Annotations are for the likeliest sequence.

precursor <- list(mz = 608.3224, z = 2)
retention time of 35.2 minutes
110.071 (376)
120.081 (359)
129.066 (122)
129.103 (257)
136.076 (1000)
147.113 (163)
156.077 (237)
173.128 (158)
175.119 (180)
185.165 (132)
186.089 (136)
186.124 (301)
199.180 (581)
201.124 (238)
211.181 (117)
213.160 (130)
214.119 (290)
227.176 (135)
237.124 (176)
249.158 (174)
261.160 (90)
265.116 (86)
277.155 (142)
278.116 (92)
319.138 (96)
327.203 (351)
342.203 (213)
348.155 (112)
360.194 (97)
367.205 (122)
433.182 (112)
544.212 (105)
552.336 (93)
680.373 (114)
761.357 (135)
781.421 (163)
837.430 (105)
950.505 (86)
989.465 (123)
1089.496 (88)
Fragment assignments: 156.077 is y1, 319.138 is y2, 433.182 is y3, 761.357 is y6, 989.465 is y8, 227.176 is b2, 342.203 is b3, 544.212 is y4-NH3, 199.180 is a2, 110.071 is Imm-H, 136.076 is Imm-Y
Best candidate: LIDLSIQNYH
Chance of being right: 99%
Runners-up: none
Molecular formula: C55H86N14O17
Calculated mass: 1214.6295 Da
Precursor mass error: +0.6 ppm
Cleavages seen: 6 of 9
Protein's organism: Homo sapiens
Termini: one end was not made by the enzyme
Stretches of unproven order: S5-Q7

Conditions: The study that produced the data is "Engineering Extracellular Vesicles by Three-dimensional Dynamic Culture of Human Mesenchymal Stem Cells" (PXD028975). The sample under study is from Homo sapiens. Sample conditions: strain: primary bone marrow mesenchymal stem cells; material: extracellular vesicles from conditioned medium; treatment: 3D dynamic aggregate culture; medium: alpha-MEM with 10% EV-depleted fetal bovine serum; extract: PEG precipitation, S-trap digest, high pH reversed-phase fractionation. Protein cleavage by trypsin. MS/MS acquired on Q Exactive HF.